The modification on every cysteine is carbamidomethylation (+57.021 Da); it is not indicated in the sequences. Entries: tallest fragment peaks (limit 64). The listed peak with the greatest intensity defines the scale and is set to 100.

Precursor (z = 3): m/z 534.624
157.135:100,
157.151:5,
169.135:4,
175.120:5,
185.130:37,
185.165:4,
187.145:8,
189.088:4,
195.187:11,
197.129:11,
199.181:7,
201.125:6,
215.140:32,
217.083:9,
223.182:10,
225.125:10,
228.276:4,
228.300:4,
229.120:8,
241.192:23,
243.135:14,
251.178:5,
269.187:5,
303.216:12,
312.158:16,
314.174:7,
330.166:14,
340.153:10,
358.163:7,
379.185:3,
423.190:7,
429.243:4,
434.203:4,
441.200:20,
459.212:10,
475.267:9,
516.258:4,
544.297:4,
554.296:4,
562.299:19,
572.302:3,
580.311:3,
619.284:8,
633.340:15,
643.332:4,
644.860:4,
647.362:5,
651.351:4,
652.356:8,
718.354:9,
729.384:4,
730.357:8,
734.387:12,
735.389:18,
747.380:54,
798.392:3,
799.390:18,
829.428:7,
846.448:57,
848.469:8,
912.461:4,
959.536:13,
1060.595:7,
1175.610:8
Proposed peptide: ALELDTIVNASGDRK (almost certain)
Modified residues: none | Elemental formula: C67H116N20O25 | Calculated monoisotopic mass: 1600.8420 Da | Share of listed intensity explained: 67% | Protein match: 30K protein 7 (693043, H9B440) | Residues: 228-242 | Species: Bombyx mori | Peptide ends: one end was not made by the enzyme | Order not fixed by the main ion series: A1-L2, D5-T6, G12-D13, R14-K15
Fragment ions:
- 303.216: y2
- 475.267: y4
- 562.299: y5
- 633.340: y6
- 747.380: y7
- 846.448: y8
- 959.536: y9
- 1175.610: y11
- 185.130: b2
- 314.174: b3
- 643.332: b6
- 730.357: y7-NH3
- 829.428: y8-NH3
- 157.135: a2
- 187.145: TI-CO internal
- 189.088: DT-CO internal
- 197.129: TI-H2O internal
- 201.125: LD-CO internal
- 215.140: TI internal
- 217.083: DT internal
- 225.125: LE-H2O internal
- 229.120: LD internal
- 243.135: LE internal
- 312.158: LDT-H2O internal
- 330.166: LDT internal
- 340.153: ELD-H2O internal
- 358.163: ELD internal
- 459.212: ELDT internal

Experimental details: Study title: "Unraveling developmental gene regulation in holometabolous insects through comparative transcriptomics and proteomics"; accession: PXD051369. organism=Bombyx mori. Sample details: material: whole animal; time: egg, freshly laid (white); stage: egg. Digested with trypsin. Data were collected with HCD fragmentation on Orbitrap Exploris 480.